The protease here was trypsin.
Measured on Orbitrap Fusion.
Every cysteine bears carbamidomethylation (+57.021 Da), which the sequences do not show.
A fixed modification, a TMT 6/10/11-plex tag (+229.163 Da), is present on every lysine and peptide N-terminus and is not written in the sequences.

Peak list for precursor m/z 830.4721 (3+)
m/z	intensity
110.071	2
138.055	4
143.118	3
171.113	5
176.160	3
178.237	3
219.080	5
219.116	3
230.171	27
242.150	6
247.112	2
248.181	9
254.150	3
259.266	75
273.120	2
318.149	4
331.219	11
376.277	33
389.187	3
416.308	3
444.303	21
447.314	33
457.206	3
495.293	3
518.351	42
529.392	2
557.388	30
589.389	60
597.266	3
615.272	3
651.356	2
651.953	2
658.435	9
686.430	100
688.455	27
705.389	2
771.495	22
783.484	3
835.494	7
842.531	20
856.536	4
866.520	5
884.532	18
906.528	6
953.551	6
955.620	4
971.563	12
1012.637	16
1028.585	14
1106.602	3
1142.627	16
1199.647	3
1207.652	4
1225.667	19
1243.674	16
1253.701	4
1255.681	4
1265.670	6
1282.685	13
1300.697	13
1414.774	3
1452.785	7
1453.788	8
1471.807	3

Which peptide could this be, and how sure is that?
TIIEPTSGNTGIGLAM[Oxidation]VAAAK (confidence 99%)

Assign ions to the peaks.
int(GI-CO) (143.118), int(GI) (171.113), int(AM[Oxidation]) (219.080), int(M[Oxidation]V-CO) (219.116), intact tag (230.171), int(GLA) (242.150), int(M[Oxidation]V) (247.112), int(GNT) (273.120), int(AM[Oxidation]V) (318.149), b(1)+ (331.219), y(1)+ (376.277), int(GLAM[Oxidation]) (389.187), a(2)+ (416.308), b(2)+ (444.303), y(2)+ (447.314), int(PTSGN) (457.206), y(3)+ (518.351), a(3)+ (529.392), b(3)+ (557.388), y(4)+ (589.389), a(4)+ (658.435), b(4)+ (686.430), y(5)+ (688.455), y(6)-CH4SO+ (771.495), b(5)+ (783.484), y(6)+ (835.494), y(7)-CH4SO+ (842.531), a(6)+ (856.536), b(6)-H2O+ (866.520), b(6)+ (884.532), y(7)+ (906.528), b(7)-H2O+ (953.551), y(8)-CH4SO+ (955.620), b(7)+ (971.563), y(9)-CH4SO+ (1012.637), b(8)+ (1028.585), b(9)+ (1142.627), b(10)-H2O+ (1225.667), b(10)+ (1243.674), b(11)-H2O+ (1282.685), b(11)+ (1300.697), b(13)-H2O+ (1452.785), b(13)-NH3+ (1453.788)

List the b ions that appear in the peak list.
b1, b2, b3, b4, b5, b6, b7, b8, b9, b10 and b11.

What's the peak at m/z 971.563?
The ion observed at m/z 971.563 is b(7)+. It represents the first 7 residues (TIIEPTS), charge 1+.

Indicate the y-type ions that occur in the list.
y1, y2, y3, y4, y5, y6 and y7.

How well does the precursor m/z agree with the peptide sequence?
The expected m/z is 830.4732, making the error -1.3 ppm.